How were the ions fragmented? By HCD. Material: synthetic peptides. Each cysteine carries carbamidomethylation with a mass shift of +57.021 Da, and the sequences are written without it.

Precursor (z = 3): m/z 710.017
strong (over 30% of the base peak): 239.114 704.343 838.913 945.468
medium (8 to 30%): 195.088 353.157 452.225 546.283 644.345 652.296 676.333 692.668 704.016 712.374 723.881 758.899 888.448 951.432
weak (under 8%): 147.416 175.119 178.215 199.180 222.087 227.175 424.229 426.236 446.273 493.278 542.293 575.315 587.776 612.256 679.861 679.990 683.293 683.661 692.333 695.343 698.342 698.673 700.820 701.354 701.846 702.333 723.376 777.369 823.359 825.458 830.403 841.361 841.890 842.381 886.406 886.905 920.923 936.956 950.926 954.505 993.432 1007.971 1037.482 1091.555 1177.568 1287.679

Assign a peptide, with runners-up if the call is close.
#1 THNVCASAPVHEIHESALR, 99%

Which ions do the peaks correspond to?
175.119 [y1] | 239.114 [b2] | 353.157 [b3] | 424.229 [a4] | 446.273 [y4] | 452.225 [b4] | 546.283 [y9²⁺] | 575.315 [y5] | 587.776 [b11²⁺] | 612.256 [b5] | 644.345 [y11²⁺] | 652.296 [b12²⁺] | 676.333 [y18³⁺] | 679.861 [y12²⁺] | 683.293 [b6] | 695.343 [y6-NH3] | 704.016 [parent-H2O³⁺] | 704.343 [parent-NH3³⁺] | 712.374 [y6] | 723.376 [y13²⁺] | 723.881 [y13²⁺ isotope] | 758.899 [y14²⁺] | 777.369 [b14²⁺] | 823.359 [b8-H2O] | 825.458 [y7] | 830.403 [y15-NH3²⁺] | 838.913 [y15²⁺] | 841.361 [b8] | 841.890 [b15²⁺] | 888.448 [y16²⁺] | 920.923 [b17²⁺] | 936.956 [y17-NH3²⁺] | 945.468 [y17²⁺] | 954.505 [y8] | 1037.482 [b10] | 1091.555 [y9] | 1287.679 [y11]